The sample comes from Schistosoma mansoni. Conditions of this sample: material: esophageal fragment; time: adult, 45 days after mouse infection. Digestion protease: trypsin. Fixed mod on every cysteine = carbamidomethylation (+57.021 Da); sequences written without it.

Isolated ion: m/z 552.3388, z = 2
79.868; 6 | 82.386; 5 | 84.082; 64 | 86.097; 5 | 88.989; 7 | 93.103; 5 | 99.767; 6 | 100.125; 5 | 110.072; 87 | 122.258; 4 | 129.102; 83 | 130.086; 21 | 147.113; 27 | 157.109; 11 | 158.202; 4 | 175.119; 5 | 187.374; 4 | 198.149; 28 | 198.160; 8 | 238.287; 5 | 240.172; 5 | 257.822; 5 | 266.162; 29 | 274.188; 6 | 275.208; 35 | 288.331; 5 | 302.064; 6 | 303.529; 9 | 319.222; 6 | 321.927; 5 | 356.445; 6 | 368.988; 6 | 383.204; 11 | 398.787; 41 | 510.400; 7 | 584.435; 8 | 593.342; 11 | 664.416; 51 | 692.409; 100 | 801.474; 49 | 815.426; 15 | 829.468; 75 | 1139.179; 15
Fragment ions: K-NH3 immonium (84.082), L/I immonium (86.097), H immonium (110.072), y1-H2O (129.102), y1-NH3 (130.086), y1 (147.113), int HK (266.162), y2 (275.208), b3 (383.204), b5 (593.342), a6 (664.416), b6 (692.409), a7 (801.474), b7 (829.468)
Possible peptides:
* RPEPIVHKK, firm
Modified residues: none
Molecular formula: C50H86N16O12
Precursor mass error: +1.8 ppm
Matched intensity: 72%
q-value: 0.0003
Observed mass: 1102.663 Da
Residues whose order the peaks leave open: R1-E3, P4-I5